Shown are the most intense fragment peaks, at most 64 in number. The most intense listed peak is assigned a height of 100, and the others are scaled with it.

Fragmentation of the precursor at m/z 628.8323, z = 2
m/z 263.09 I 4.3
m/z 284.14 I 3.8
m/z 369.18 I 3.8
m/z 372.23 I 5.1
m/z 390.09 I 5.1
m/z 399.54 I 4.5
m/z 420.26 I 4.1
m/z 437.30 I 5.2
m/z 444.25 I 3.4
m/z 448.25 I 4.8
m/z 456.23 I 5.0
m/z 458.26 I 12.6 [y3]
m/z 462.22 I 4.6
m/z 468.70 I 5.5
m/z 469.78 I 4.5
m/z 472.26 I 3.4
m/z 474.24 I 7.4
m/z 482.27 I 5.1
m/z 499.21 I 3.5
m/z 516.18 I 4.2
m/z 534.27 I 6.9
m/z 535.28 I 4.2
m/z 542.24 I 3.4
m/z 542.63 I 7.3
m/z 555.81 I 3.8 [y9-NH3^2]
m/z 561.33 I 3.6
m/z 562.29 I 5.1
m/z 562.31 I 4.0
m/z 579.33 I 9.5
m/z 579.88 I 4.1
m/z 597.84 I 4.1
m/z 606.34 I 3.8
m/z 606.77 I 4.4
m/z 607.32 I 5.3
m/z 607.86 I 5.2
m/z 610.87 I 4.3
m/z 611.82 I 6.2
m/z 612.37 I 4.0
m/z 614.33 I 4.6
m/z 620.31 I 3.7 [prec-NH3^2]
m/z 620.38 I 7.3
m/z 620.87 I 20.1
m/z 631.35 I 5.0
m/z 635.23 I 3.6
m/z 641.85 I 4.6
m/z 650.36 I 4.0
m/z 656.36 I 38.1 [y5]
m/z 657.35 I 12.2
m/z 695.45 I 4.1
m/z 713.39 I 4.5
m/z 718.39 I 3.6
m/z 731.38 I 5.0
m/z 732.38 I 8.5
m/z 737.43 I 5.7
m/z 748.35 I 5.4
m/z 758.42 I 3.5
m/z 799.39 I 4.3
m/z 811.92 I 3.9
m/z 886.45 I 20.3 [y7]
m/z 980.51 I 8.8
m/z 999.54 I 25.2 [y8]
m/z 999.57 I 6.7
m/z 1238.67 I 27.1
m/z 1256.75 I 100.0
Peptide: EKIETPTPWR (probable)
Mods: none; Elemental formula: C57H89N15O17; Error: -4.8 ppm; Cleavages seen: 4 of 9; Observed mass: 1255.650 Da; Order not shown by the fragments: E1-K2, E4-T5, P6-T7, P8-R10

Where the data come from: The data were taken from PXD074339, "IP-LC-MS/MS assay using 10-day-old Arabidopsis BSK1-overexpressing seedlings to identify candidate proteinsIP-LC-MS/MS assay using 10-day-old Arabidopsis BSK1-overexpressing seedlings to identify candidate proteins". This one is from Arabidopsis thaliana. Recorded for this sample: material: seedlings; time: 10 days; extract: anti-GFP immunoprecipitation. The proteins were cleaved with trypsin. Peptides were fragmented with CID and the spectra were recorded on timsTOF Pro.